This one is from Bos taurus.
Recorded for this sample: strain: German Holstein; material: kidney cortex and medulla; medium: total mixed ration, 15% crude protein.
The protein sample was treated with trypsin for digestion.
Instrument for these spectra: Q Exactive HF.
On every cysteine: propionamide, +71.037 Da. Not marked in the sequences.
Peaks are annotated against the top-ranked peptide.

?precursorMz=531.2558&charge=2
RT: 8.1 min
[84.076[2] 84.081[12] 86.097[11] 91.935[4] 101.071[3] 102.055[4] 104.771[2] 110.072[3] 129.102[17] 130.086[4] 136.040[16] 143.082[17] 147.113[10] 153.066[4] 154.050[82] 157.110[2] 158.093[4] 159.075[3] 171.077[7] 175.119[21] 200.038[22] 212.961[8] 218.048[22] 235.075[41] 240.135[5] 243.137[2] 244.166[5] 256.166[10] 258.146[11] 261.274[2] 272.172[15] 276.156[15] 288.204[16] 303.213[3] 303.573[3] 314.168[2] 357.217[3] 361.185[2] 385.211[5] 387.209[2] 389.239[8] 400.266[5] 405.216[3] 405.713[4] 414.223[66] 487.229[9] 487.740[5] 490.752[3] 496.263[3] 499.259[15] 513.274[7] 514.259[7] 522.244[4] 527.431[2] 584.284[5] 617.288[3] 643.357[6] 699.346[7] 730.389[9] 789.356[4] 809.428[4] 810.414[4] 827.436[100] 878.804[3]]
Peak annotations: 84.08: K-NH3 immonium, 102.06: E immonium, 129.10: y1-H2O, 130.09: y1-NH3, 147.11: y1, 171.08: b2-CH4SO, 235.08: b2, 244.17: y2, 400.27: y3, 405.22: y7-H2O++, 405.71: y7-NH3++, 414.22: y7++, 487.23: internal SNER, 487.74: y8++, 499.26: precursor-CH4SO++, 522.24: precursor-H2O++, 643.36: y5, 730.39: y6, 809.43: y7-H2O, 810.41: y7-NH3, 827.44: y7
Best hit: SM(+15.99)PSNERPK (near certain)
Molecular formula: C42H72N14O16S
Share of listed intensity explained: 47%
Bond coverage: 7 of 8
Protein match: Lectin, mannose binding 1 (LMAN1, F1ME46)
Location: 515-523
Order taken from the database: N5-E6